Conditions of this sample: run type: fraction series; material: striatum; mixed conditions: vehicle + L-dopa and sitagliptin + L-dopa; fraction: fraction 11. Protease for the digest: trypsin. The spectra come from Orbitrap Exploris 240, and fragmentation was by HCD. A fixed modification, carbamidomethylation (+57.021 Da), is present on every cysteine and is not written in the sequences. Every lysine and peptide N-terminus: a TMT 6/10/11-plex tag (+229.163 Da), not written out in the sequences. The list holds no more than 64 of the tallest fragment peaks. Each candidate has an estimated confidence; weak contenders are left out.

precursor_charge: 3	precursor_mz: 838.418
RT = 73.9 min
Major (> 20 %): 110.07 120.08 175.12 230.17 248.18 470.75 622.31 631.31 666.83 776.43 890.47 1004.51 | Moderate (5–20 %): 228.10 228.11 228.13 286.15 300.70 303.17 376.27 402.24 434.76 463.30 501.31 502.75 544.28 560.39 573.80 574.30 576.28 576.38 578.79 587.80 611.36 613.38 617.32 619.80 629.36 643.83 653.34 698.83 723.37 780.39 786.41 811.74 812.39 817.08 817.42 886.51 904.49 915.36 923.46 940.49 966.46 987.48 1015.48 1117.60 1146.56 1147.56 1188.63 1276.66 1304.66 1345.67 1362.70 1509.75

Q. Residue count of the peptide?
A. It contains 19 residues.

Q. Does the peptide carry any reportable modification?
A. Yes. Modification list: oxidation on M4.

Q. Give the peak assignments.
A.
mz,ion
175.12,y1 +R
303.17,y2 +Q
402.24,y3 +V
501.31,y4 +V
629.36,y5 +Q
776.43,y6 +F
890.47,y7 +N
1004.51,y8 +N
1117.60,y9 +L
1188.63,y10 +A
1362.70,y12 +SS
502.75,b6++
576.28,b7++ +F
619.80,b8++ +S
698.83,b10++ +SA
1509.75,b11 +L
812.39,b12++ +N
286.15,y2-NH3
1345.67,y12-NH3
611.36,b3-NH3
940.49,b6-CH4SO
120.08,imm. F
230.17,whole tag

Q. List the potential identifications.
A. ERLM[+15.9949]NDFSSALNNFQVVQR (very high)

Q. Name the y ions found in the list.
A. y1, y2, y3, y4, y5, y6, y7, y8, y9, y10 and y12.

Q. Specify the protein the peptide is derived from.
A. Syntaxin-12 (Stx12, Q9ER00), residues 104 to 122.

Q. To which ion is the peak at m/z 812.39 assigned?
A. Assignment for m/z 812.39: b12++, i.e. the first 12 residues (ERLMNDFSSALN), charge 2+.

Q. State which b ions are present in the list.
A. b6, b7, b8, b10, b11 and b12.